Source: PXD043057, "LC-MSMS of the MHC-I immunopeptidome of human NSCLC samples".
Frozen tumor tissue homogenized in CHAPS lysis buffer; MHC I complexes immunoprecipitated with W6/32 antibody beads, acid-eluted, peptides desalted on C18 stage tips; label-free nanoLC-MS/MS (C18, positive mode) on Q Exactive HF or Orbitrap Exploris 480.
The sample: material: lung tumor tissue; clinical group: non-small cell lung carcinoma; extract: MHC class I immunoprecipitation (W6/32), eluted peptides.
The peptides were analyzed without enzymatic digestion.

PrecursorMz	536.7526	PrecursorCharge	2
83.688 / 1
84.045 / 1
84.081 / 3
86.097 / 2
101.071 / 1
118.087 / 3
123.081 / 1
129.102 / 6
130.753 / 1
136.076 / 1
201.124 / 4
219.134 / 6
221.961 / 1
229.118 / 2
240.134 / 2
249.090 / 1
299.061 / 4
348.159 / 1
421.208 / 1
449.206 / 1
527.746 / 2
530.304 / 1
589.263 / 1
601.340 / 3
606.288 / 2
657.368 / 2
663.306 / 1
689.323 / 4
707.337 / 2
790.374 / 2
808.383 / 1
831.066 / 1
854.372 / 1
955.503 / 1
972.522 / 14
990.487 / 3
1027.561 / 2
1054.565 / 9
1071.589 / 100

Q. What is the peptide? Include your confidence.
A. KEYGQTM(ox)TV
Match probability: 0.99
Runners-up: none in contention

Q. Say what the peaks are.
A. imm. E-H2O at 84.045, imm. K-NH3 at 84.081, imm. Q at 101.071, y1 at 118.087, imm. Y at 136.076, y2-H2O at 201.124, y2 at 219.134, b2-H2O at 240.134, y3-H2O at 348.159, b3 at 421.208, y4-H2O at 449.206, precursor-H2O²⁺ at 527.746, b5-NH3 at 589.263, b5 at 606.288, b6-H2O at 689.323, b6 at 707.337, b7-CH4SO at 790.374, b7 at 854.372

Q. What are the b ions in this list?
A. b3, b5, b6 and b7.

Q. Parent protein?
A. Interferon regulatory factor 6 (IRF6, O14896), residues 235 to 243.